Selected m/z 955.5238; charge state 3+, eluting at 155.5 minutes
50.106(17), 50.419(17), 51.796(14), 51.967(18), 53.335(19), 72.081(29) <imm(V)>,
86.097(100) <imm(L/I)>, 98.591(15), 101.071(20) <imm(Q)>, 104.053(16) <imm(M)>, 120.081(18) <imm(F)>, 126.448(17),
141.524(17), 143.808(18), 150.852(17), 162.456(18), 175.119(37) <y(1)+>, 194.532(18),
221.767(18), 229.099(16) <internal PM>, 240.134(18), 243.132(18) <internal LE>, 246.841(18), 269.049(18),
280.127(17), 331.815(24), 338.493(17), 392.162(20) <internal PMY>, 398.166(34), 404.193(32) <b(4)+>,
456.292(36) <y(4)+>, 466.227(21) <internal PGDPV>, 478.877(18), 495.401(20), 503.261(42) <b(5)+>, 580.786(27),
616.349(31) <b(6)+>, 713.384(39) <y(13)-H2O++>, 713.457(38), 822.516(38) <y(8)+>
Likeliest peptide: GFQAVLNPGDPVLLETPMYPGVLPALR [tentative]
Measured neutral mass: 2863.550 Da

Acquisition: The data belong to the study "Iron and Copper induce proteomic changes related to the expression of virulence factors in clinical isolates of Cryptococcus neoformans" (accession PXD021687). The sample is from Cryptococcus neoformans VNI. Recorded for this sample: strain: clinical isolate 2807 (VNI); material: cytoplasmic protein extract of yeast cells; medium: minimal medium. Digest: trypsin. Which instrument? Q Exactive HF.